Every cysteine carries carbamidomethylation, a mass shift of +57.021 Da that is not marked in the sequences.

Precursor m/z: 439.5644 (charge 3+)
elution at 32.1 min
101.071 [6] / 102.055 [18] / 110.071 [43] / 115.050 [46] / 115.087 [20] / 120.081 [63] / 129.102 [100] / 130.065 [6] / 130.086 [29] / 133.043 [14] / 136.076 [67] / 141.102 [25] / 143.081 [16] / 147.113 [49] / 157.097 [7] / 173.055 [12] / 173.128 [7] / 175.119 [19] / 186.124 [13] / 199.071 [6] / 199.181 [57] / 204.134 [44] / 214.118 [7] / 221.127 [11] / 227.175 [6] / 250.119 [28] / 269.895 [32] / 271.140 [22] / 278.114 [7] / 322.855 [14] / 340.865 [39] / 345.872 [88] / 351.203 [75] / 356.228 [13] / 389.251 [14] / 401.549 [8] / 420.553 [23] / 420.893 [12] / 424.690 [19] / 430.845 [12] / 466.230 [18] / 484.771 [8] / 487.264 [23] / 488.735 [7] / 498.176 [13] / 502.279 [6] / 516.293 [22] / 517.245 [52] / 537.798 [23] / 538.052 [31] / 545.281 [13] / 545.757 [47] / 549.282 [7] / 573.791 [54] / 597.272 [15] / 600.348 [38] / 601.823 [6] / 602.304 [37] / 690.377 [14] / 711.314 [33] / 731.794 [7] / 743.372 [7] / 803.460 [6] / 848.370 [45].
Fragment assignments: 110.071: imm. H, 120.081: imm. F, 129.102: y1-H2O, 130.086: y1-NH3, 147.113: y1, 186.124: y2-H2O, 199.181: a2, 204.134: y2, 227.175: b2, 351.203: y3, 424.690: y7²⁺, 466.230: y4, 498.176: internal HNMD, 545.757: y8²⁺, 597.272: y5, 602.304: y9²⁺, 711.314: y6, 848.370: y7
Proposed sequence: ILK[+114.0429]HNMDFGK
Assignment confidence: secure, 99%
Other candidates: n/a
PTMs: a diglycine remnant of ubiquitin on K3 | Monoisotopic mass: 1315.6707 Da | Precursor mass error: +0.5 ppm | Matched intensity: 43% | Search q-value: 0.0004 | Protein: C-Maf-inducing protein (Cmip, Q9D486) | Location: 270-279 | Taxon: Mus musculus | Residues the ladder does not order: none

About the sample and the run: The sample material stems from Mus musculus. Experimental condition: material: macrophages; treatment: vehicle (PBS); extract: K-ε-GG ubiquitin remnant peptide enrichment. enzyme=trypsin. The measurements used Q Exactive as the mass spectrometer and HCD for fragmentation.